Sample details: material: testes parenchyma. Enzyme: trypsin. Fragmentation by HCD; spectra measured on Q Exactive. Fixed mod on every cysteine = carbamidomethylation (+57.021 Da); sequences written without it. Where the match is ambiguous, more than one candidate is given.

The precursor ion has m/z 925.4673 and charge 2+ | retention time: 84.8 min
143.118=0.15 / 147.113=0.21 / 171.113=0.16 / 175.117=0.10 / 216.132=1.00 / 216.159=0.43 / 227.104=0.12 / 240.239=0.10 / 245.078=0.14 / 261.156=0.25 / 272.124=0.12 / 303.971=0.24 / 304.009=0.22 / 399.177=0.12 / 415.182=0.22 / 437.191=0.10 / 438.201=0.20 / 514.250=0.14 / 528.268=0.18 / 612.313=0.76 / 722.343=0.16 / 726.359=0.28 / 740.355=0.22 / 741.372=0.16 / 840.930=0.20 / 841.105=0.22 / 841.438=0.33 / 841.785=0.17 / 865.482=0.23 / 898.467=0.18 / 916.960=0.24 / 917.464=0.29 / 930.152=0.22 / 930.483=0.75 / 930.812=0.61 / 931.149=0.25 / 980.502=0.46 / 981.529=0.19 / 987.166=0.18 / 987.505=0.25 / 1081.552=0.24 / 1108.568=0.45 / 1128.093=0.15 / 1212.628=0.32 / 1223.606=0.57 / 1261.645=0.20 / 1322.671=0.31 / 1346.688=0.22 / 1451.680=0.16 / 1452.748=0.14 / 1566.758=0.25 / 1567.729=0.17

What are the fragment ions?
143.118 = a2, 147.113 = y1, 171.113 = b2, 261.156 = y2, 528.268 = b5, 612.313 = y10++, 726.359 = y12++, 865.482 = y7, 916.960 = prec-NH3++, 917.464 = prec-NH3++ isotope, 1108.568 = y9, 1223.606 = y10, 1322.671 = y11, 1566.758 = y13

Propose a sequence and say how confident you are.
GLIDEVDQDFTSRINK
Match confidence: 99%

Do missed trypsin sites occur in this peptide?
The chain stayed uncut after R13, which makes 1.